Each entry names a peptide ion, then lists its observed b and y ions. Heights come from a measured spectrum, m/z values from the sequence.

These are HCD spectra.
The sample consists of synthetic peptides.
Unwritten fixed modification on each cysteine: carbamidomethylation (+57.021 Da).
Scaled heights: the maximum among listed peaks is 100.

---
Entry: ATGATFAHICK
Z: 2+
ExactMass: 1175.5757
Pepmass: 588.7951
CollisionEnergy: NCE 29
masses: [1030.477, 1004.498, 947.477, 876.440, 870.447, 775.392, 628.324, 557.286, 553.277, 549.267, 502.753, 474.242, 438.723, 420.228, 307.143, 301.151, 230.114, 173.092, 147.113]
heights: [7, 100, 25, 96, 8, 58, 38, 39, 53, 18, 53, 12, 17, 18, 36, 16, 24, 46, 44]
annotation: ["b10", "y9", "y8", "y7", "b9", "y6", "y5", "y4", "y10(2+)", "b6", "y9(2+)", "y8(2+)", "y7(2+)", "y3", "y2", "b4", "b3", "b2", "y1"]

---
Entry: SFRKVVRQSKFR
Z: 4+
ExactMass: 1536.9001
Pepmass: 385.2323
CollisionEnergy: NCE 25
masses: [665.373, 618.372, 608.867, 574.357, 544.820, 537.314, 519.304, 510.309, 501.304, 484.297, 460.775, 455.270, 450.282, 437.275, 435.274, 411.241, 406.247, 391.209, 383.240, 363.549, 359.224, 340.542, 334.538, 333.190, 322.187, 309.690, 307.519, 291.852, 269.161, 260.156, 235.108, 225.645, 196.108, 175.119, 161.597]
heights: [3, 1, 6, 5, 6, 3, 22, 37, 7, 100, 96, 5, 5, 4, 47, 10, 30, 3, 4, 1, 2, 21, 2, 1, 35, 20, 2, 3, 2, 4, 2, 1, 1, 9, 1]
annotation: ["y5", "b5", "b10(2+)", "y9(2+)", "b9(2+)", "y4", "b4", "y8(2+)", "b8(2+)", "y11(3+)", "y7(2+)", "b11(3+)", "y3", "b7(2+)", "y10(3+)", "y6(2+)", "b10(3+)", "b3", "y9(3+)", "b9(3+)", "b6(2+)", "y8(3+)", "b8(3+)", "y5(2+)", "y2", "b5(2+)", "y7(3+)", "b7(3+)", "y4(2+)", "b4(2+)", "b2", "y3(2+)", "b3(2+)", "y1", "y2(2+)"]

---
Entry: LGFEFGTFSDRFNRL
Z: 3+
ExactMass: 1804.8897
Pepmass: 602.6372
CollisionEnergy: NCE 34
masses: [846.910, 837.905, 818.399, 744.865, 705.415, 680.344, 606.810, 578.299, 527.775, 353.211, 318.181, 288.203, 171.113, 132.102]
heights: [97, 7, 30, 62, 4, 100, 42, 5, 6, 21, 8, 2, 14, 13]
annotation: ["y14(2+)", "b14(2+)", "y13(2+)", "y12(2+)", "y5", "y11(2+)", "y10(2+)", "y9(2+)", "y8(2+)", "y5(2+)", "b3", "y2", "b2", "y1"]

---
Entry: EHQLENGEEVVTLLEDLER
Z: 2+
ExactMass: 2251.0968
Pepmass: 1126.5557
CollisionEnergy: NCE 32
masses: [1986.003, 1857.944, 1744.860, 1615.817, 1501.774, 1444.753, 1315.710, 1264.580, 1186.668, 1165.512, 1087.599, 1066.444, 1062.034, 988.531, 887.483, 808.358, 774.399, 751.337, 661.315, 637.294, 532.273, 508.251, 417.246, 395.167, 267.109, 175.119]
heights: [15, 59, 76, 81, 59, 16, 54, 11, 40, 12, 58, 10, 26, 52, 23, 9, 52, 18, 16, 27, 13, 28, 32, 98, 100, 22]
annotation: ["y17", "y16", "y15", "y14", "y13", "y12", "y11", "b11", "y10", "b10", "y9", "b9", "y18(2+)", "y8", "y7", "b7", "y6", "b6", "y5", "b5", "y4", "b4", "y3", "b3", "b2", "y1"]

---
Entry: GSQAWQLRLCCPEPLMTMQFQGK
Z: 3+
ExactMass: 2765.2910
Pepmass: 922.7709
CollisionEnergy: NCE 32
masses: [1586.720, 1406.681, 1360.625, 1247.597, 1212.078, 1200.594, 1180.585, 1119.039, 1083.533, 998.467, 970.448, 927.480, 839.408, 738.360, 607.320, 590.796, 530.236, 479.261, 344.156, 273.119, 204.134, 147.113]
heights: [32, 17, 15, 15, 19, 12, 100, 10, 13, 15, 46, 13, 37, 19, 17, 19, 20, 22, 22, 20, 14, 5]
annotation: ["b13", "y12", "b11", "y20(2+)", "y19(2+)", "b10", "y10", "y18(2+)", "y9", "y16(2+)", "y8", "b8", "y7", "y6", "y5", "y10(2+)", "b5", "y4", "b4", "b3", "y2", "y1"]

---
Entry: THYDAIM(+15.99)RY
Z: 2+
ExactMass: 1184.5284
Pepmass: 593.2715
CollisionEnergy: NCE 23
masses: [947.429, 848.361, 784.366, 701.325, 669.339, 598.302, 588.241, 542.748, 517.204, 502.735, 485.218, 402.177, 338.182, 239.114, 182.081]
heights: [100, 2, 25, 4, 12, 5, 4, 27, 7, 9, 4, 20, 1, 80, 1]
annotation: ["y7", "b7", "y6", "b6", "y5", "y4", "b5", "y8(2+)", "b4", "b8(2+)", "y3", "b3", "y2", "b2", "y1"]

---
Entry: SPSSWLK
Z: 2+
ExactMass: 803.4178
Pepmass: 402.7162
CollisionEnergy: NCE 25
masses: [717.393, 658.320, 620.340, 545.235, 533.308, 446.276, 359.200, 310.674, 272.124, 260.197, 185.092, 147.113]
heights: [10, 2, 58, 1, 12, 4, 100, 2, 5, 6, 25, 12]
annotation: ["y6", "b6", "y5", "b5", "y4", "y3", "y6(2+)", "y5(2+)", "b3", "y2", "b2", "y1"]

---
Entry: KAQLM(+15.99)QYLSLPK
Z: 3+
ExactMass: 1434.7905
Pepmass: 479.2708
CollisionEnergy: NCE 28
masses: [1079.555, 995.523, 992.523, 879.439, 848.488, 720.429, 716.376, 654.355, 596.823, 588.317, 557.366, 554.807, 540.281, 498.265, 496.765, 444.282, 441.282, 440.223, 424.747, 360.718, 358.692, 357.250, 328.198, 294.662, 279.186, 244.166, 222.644, 221.145, 200.139, 147.113]
heights: [1, 1, 1, 15, 17, 35, 46, 1, 1, 30, 90, 3, 2, 5, 1, 65, 52, 9, 1, 2, 12, 13, 13, 27, 4, 100, 1, 1, 4, 7]
annotation: ["b9", "y8", "b8", "b7", "y7", "y6", "b6", "y11(2+)", "b10(2+)", "b5", "y5", "y9(2+)", "b9(2+)", "y8(2+)", "b8(2+)", "y4", "b4", "b7(2+)", "y7(2+)", "y6(2+)", "b6(2+)", "y3", "b3", "b5(2+)", "y5(2+)", "y2", "y4(2+)", "b4(2+)", "b2", "y1"]

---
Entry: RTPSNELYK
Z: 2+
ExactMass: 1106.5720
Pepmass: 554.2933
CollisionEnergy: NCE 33
masses: [961.474, 951.478, 850.430, 798.410, 753.378, 685.326, 666.346, 556.284, 552.303, 481.241, 442.241, 425.719, 423.260, 399.709, 343.167, 310.176, 278.646, 258.156, 147.113]
heights: [28, 2, 5, 68, 2, 100, 1, 18, 1, 1, 4, 1, 7, 1, 10, 40, 1, 4, 32]
annotation: ["b8", "y8", "y7", "b7", "y6", "b6", "y5", "b5", "y4", "b8(2+)", "b4", "y7(2+)", "y3", "b7(2+)", "b6(2+)", "y2", "b5(2+)", "b2", "y1"]

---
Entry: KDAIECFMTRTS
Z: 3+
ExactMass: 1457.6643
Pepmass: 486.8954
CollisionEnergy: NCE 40
masses: [902.386, 864.392, 742.355, 717.324, 595.287, 557.293, 516.218, 464.246, 428.250, 363.199, 315.166, 279.150, 244.129, 207.098, 106.050, 104.052]
heights: [4, 3, 30, 13, 100, 20, 1, 89, 26, 12, 13, 1, 25, 5, 11, 14]
annotation: ["y7", "b7", "y6", "b6", "y5", "b5", "y8(2+)", "y4", "b4", "y3", "b3", "b5(2+)", "b2", "y2", "y1", "M immonium"]

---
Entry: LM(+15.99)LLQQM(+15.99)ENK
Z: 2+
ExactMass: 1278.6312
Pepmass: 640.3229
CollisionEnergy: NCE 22
masses: [1166.554, 1133.533, 1019.519, 906.435, 890.447, 793.351, 743.412, 665.292, 615.353, 583.781, 537.234, 510.263, 487.295, 453.721, 397.179, 390.198, 374.211, 261.156, 261.127, 147.113]
heights: [2, 4, 100, 43, 5, 56, 7, 27, 14, 28, 13, 9, 25, 1, 1, 7, 53, 9, 66, 7]
annotation: ["y9", "b9", "y8", "y7", "b7", "y6", "b6", "y5", "b5", "y9(2+)", "y4", "y8(2+)", "b4", "y7(2+)", "y6(2+)", "y3", "b3", "y2", "b2", "y1"]

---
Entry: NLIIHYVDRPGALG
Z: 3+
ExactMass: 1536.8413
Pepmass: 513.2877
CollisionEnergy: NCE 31
masses: [1084.553, 947.495, 784.431, 731.912, 712.406, 685.363, 675.370, 655.864, 639.851, 599.322, 591.361, 570.336, 542.780, 414.235, 341.218, 228.134, 189.123]
heights: [13, 49, 28, 2, 15, 20, 8, 51, 1, 38, 2, 6, 100, 12, 9, 23, 12]
annotation: ["y10", "y9", "y8", "b13(2+)", "y13(2+)", "y7", "b12(2+)", "y12(2+)", "b11(2+)", "y11(2+)", "b5", "y6", "y10(2+)", "y5", "b3", "b2", "y2"]

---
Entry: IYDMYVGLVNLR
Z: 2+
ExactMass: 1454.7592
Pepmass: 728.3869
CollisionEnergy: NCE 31
masses: [1342.682, 1179.619, 1064.592, 955.459, 933.552, 842.375, 785.354, 770.488, 686.285, 671.420, 614.398, 523.222, 501.314, 402.246, 392.182, 288.203, 277.155, 175.119]
heights: [8, 47, 21, 1, 46, 1, 1, 70, 4, 100, 9, 6, 15, 10, 65, 3, 16, 7]
annotation: ["y11", "y10", "y9", "b8", "y8", "b7", "b6", "y7", "b5", "y6", "y5", "b4", "y4", "y3", "b3", "y2", "b2", "y1"]

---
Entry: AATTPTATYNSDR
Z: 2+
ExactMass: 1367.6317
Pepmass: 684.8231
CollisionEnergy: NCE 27
masses: [1226.565, 1125.517, 1024.469, 927.417, 826.369, 755.332, 715.362, 654.284, 649.305, 613.786, 563.262, 543.277, 512.738, 491.221, 464.212, 442.230, 378.170, 377.178, 345.177, 244.129, 175.119, 143.081]
heights: [4, 7, 100, 7, 9, 10, 1, 7, 1, 1, 14, 1, 54, 3, 1, 1, 1, 1, 4, 7, 2, 5]
annotation: ["y11", "y10", "y9", "y8", "y7", "y6", "b8", "y5", "y12(2+)", "y11(2+)", "y10(2+)", "b6", "y9(2+)", "y4", "y8(2+)", "b5", "y6(2+)", "y3", "b4", "b3", "y1", "b2"]